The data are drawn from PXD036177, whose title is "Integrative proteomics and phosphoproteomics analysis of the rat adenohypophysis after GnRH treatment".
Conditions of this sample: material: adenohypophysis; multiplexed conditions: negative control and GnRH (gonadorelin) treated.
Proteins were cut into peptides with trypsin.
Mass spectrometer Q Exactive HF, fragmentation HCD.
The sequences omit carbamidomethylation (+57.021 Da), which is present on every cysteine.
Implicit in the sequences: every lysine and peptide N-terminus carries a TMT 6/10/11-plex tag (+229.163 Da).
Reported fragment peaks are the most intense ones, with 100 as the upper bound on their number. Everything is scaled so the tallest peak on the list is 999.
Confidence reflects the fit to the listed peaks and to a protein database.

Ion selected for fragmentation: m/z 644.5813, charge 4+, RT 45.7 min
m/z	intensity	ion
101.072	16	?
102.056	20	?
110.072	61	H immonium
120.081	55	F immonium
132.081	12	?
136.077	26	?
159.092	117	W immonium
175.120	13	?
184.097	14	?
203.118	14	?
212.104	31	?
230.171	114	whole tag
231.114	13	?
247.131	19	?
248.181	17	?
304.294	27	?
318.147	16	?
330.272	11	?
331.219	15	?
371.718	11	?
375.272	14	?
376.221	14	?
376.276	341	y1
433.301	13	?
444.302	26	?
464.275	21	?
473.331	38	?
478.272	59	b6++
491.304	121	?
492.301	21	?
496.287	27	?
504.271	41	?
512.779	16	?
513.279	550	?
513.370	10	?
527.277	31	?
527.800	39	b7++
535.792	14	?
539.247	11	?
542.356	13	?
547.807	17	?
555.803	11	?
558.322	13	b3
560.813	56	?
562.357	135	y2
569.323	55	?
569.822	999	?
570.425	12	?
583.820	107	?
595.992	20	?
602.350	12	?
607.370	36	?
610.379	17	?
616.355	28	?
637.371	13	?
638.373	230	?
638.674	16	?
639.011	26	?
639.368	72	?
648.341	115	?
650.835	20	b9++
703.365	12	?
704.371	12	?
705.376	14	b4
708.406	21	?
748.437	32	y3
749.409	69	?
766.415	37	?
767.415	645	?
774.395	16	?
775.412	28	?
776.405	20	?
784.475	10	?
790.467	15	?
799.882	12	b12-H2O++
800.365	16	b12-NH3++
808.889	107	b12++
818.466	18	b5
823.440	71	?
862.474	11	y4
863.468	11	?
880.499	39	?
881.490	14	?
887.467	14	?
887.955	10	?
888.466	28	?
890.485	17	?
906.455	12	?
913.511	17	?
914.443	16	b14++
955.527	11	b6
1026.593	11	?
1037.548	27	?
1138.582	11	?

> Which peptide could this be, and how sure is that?
RGDFIHVMDNSDPNWWK
Match confidence: confident, 99%

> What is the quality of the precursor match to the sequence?
The theoretical m/z is 644.5784, which gives an error of +4.6 ppm.

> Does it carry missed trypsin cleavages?
missed=1; after R1.

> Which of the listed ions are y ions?
y1, y2, y3 and y4.

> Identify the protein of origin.
Growth factor receptor-bound protein 2 (Grb2, P62994), residues 179 to 195.